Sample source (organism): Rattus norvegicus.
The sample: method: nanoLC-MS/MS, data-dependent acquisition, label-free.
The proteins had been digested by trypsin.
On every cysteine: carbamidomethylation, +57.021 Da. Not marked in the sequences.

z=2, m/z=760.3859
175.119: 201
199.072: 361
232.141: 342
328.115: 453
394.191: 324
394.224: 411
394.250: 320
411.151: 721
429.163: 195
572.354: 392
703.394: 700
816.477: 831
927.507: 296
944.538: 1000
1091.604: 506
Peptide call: (+26)-DGETFQLMNLLGR
Estimated confidence: strong
Modified residues: an acetaldehyde adduct on the N-terminus
Calculated mass: 1518.7501 Da
Precursor mass error: +4.7 ppm
Intensity explained: 85%
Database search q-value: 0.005
From protein: RCG31965 (Mup5, A6KDY3)
Protein positions: 129-141
Protein's organism: Rattus norvegicus
Observed mass: 1518.757 Da
Stretches of unproven order: D1-G2, N9-L11
Assignments: {"y1": 175.119, "b2": 199.072, "y2": 232.141, "b3": 328.115, "b4-H2O": 411.151, "b4": 429.163, "y5": 572.354, "y6": 703.394, "y7": 816.477, "y8-NH3": 927.507, "y8": 944.538, "y9": 1091.604}